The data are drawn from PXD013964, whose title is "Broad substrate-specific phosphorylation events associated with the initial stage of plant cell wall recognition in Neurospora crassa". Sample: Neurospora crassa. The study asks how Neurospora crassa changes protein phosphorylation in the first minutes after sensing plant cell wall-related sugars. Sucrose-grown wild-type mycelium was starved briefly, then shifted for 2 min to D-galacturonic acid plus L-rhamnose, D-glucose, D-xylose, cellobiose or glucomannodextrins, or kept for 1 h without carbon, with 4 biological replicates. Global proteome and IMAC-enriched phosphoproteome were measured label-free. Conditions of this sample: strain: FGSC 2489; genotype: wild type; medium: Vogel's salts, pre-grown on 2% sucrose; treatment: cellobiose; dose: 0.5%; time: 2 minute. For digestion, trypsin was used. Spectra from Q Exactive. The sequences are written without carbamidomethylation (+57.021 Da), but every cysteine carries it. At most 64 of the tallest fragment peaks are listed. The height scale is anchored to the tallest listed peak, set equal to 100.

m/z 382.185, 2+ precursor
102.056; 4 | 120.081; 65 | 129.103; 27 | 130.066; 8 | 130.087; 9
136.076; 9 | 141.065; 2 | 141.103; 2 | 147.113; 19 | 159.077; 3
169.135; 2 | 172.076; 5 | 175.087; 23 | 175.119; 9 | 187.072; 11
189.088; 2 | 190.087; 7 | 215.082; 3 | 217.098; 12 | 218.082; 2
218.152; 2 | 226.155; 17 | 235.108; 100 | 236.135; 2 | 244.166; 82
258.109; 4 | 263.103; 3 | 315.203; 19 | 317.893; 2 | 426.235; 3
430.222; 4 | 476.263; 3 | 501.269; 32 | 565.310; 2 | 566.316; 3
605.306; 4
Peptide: DFGEAPK (very likely, 90%)
Formula: C34H50N8O12
Bonds covered: 4 of 6
Precursor neutral mass: 762.355 Da
Order taken from the database: D1-F2, G3-E4
Peak labels:
102.056 → immonium E
120.081 → immonium F
129.103 → y1-H2O
130.087 → y1-NH3
147.113 → y1
159.077 → internal-GE-CO
187.072 → internal-GE
226.155 → y2-H2O
235.108 → a2
244.166 → y2
258.109 → internal-GEA
263.103 → b2
315.203 → y3
426.235 → y4-H2O
501.269 → y5